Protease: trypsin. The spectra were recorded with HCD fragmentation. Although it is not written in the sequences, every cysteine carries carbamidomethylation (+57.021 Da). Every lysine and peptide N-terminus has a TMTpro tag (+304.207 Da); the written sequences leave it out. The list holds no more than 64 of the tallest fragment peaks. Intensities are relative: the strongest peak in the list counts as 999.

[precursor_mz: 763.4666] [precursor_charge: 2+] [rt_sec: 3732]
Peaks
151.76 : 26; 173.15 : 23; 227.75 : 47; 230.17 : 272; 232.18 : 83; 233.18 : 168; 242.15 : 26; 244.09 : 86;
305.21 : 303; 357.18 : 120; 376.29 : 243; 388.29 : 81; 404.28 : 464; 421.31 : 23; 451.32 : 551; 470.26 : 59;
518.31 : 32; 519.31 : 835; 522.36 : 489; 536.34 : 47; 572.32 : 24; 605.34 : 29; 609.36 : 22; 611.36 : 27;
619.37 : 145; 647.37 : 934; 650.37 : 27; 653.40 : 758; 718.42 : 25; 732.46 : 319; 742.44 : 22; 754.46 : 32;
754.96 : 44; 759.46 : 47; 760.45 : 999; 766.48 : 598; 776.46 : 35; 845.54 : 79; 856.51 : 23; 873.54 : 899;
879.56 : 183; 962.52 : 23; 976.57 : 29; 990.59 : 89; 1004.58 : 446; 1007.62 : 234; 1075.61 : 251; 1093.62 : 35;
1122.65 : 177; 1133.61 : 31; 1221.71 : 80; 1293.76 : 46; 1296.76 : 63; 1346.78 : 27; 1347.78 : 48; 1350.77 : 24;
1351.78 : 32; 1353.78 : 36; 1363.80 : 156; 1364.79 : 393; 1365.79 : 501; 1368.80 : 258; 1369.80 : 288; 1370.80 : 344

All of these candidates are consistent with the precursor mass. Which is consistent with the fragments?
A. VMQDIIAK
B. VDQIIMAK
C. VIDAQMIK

The answer is B. How many b and y ions match? 6 for A, 14 for B and 5 for C.

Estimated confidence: 99%
Fragment annotation: [(451.32, "y1"), (522.36, "y2"), (653.40, "y3"), (766.48, "y4"), (879.56, "y5"), (1007.62, "y6"), (1122.65, "y7"), (404.28, "b1"), (519.31, "b2"), (647.37, "b3"), (760.45, "b4"), (873.54, "b5"), (1004.58, "b6"), (1075.61, "b7"), (990.59, "y6-NH3"), (742.44, "b4-H2O"), (856.51, "b5-NH3"), (376.29, "a1"), (619.37, "a3"), (732.46, "a4"), (845.54, "a5"), (754.46, "p-H2O++"), (754.96, "p-NH3++"), (242.15, "int(QI)"), (244.09, "int(DQ)"), (357.18, "int(DQI)"), (470.26, "int(DQII)"), (305.21, "intact tag")]